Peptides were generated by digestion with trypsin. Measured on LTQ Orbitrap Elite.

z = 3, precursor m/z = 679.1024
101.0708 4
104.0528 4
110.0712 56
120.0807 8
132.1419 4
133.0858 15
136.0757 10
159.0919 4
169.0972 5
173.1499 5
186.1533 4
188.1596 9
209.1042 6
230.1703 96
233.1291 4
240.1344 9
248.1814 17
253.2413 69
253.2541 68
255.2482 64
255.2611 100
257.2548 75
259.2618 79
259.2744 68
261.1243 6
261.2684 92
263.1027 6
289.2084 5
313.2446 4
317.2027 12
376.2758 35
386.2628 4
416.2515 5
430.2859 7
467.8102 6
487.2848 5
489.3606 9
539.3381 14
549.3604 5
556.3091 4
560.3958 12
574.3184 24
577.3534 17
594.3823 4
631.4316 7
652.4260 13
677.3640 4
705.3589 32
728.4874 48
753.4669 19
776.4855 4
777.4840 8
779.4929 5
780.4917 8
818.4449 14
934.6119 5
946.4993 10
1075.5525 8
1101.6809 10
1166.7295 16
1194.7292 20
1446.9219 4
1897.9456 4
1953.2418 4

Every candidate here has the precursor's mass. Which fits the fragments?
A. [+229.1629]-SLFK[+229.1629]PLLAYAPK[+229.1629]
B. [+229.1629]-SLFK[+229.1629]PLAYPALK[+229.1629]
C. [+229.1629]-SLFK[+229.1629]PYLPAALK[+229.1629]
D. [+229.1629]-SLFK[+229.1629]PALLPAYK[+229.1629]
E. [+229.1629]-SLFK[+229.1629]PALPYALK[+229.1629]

Answer: C

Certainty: confident, 99%
Peak labels: {"intact tag": 230.1703, "y5": 728.4874, "y1": 376.2758, "b6": 1194.7292, "b3": 577.3534, "a6": 1166.7295, "b1": 317.2027, "y3": 560.3958, "y8": 1101.6809, "Imm-Y": 136.0757, "y2": 489.3606, "Imm-F": 120.0807, "y4": 631.4316, "b2": 430.2859, "b4 2+": 467.8102, "b4": 934.6119, "a3": 549.3604, "a1": 289.2084}
Probable second peptide in the scan: [+229.1629]-WASMLQEAHTLYK[+229.1629] [z=3] - b2 487.2848, y2 539.3381, b3 574.3184, y3 652.4260, b4 705.3589, y4 753.4669, b5 818.4449, b6 946.4993